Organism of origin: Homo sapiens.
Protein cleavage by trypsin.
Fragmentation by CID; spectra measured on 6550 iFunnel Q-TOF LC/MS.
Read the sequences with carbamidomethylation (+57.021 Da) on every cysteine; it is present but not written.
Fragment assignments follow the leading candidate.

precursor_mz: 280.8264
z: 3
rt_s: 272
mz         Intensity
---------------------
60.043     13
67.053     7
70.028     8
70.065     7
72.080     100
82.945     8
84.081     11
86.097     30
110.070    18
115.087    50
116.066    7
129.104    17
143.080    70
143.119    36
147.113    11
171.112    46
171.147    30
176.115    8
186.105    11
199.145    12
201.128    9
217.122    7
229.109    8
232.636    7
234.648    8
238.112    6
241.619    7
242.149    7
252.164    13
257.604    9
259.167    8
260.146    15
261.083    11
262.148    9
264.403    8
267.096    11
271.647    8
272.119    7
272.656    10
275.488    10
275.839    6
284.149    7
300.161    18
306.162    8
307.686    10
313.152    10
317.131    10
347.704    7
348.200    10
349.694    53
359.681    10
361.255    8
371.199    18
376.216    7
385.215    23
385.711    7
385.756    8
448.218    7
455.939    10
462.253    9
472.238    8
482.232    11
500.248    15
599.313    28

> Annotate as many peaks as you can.
y1 +K = 147.11, y3 +SH = 371.20, y3^2 = 186.11, y4 +E = 500.25, y5 +V = 599.31, y5^2 = 300.16, y6^2 +V = 349.69, y7^2 +A = 385.22, b2 +AA = 143.08, b3 +V = 242.15, y4-18 = 482.23, y4-18^2 = 241.62, a2 = 115.09, int AV-28 = 143.12, int AV = 171.11, int VV-28 = 171.15, int VV = 199.15, imm. V = 72.08, imm. K-17 = 84.08, imm. H = 110.07

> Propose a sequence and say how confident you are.
AAVVESHK
Match confidence: 90%

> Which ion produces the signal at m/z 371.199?
m/z 371.199 is due to y3, that is, the last 3 residues (SHK), charge 1+.

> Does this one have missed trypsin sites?
None present.